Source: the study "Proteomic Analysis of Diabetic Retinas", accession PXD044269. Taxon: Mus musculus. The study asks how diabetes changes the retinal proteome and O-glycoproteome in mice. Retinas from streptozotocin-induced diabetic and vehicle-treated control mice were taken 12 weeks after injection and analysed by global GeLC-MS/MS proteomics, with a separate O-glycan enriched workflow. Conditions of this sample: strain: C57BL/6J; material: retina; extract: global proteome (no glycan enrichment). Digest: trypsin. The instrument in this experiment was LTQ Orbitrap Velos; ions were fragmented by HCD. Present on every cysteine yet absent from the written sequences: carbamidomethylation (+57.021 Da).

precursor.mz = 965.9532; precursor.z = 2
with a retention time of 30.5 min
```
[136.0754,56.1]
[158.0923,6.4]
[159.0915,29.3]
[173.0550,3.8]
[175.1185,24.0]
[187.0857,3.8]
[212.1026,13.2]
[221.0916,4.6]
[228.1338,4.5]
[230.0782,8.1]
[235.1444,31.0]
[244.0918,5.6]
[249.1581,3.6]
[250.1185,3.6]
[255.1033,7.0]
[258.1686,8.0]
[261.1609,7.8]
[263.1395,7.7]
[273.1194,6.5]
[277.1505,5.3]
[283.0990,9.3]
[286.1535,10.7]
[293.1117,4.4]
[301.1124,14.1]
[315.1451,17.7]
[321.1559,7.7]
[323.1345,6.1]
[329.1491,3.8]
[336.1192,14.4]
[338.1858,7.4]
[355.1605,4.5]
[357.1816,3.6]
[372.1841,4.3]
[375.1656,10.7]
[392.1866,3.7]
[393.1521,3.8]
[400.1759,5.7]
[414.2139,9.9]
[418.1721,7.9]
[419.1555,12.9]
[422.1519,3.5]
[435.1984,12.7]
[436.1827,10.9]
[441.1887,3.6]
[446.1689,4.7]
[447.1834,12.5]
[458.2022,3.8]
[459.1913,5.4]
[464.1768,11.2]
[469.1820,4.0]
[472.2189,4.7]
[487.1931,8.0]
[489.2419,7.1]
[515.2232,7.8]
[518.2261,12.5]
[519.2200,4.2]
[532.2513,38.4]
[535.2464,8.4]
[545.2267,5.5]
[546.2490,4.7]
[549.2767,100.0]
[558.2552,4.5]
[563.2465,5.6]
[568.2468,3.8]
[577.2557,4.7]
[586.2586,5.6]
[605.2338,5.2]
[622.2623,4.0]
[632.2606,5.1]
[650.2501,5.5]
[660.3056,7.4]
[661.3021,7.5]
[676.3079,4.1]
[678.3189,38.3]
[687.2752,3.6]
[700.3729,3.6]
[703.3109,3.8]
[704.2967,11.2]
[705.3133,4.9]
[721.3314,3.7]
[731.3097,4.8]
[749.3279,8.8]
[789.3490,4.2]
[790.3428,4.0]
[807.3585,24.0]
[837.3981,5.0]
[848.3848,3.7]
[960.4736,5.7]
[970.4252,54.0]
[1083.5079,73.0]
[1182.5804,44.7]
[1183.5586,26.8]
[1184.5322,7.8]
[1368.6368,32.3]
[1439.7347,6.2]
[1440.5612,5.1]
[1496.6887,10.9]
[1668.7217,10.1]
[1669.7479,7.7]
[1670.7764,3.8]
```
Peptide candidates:
1. VYGDGAWVLYEEPNYR - 0.99
Mods: none
Bonds covered: 11 of 15
Taxon: Mus musculus
Order not shown by the fragments: V1-Y2, G3-D4, G5-A6, P13-N14
Marked peaks:
- y1, 175.1185
- y2, 338.1858
- y4, 549.2767
- y5, 678.3189
- y6, 807.3585
- y7, 970.4252
- y8, 1083.5079
- y9, 1182.5804
- y10, 1368.6368
- y12, 1496.6887
- b2, 263.1395
- b6, 563.2465
- b7, 749.3279
- b8, 848.3848
- y1-NH3, 158.0923
- y2-NH3, 321.1559
- y3-NH3, 435.1984
- y4-NH3, 532.2513
- y5-H2O, 660.3056
- y5-NH3, 661.3021
- y6-H2O, 789.3490
- y6-NH3, 790.3428
- y10-NH3^2+, 676.3079
- b6-H2O, 545.2267
- b7-H2O, 731.3097
- a2, 235.1444
- a6, 535.2464
- a7, 721.3314
- int(GD), 173.0550
- int(PN), 212.1026
- int(YG), 221.0916
- int(GDG), 230.0782
- int(DGA), 244.0918
- int(WV), 286.1535
- int(YE), 293.1117
- int(GDGA), 301.1124
- int(GAW), 315.1451
- int(YGD), 336.1192
- int(PNY), 375.1656
- int(GAWV), 414.2139
- int(YEE), 422.1519
- imm Y, 136.0754
- imm W, 159.0915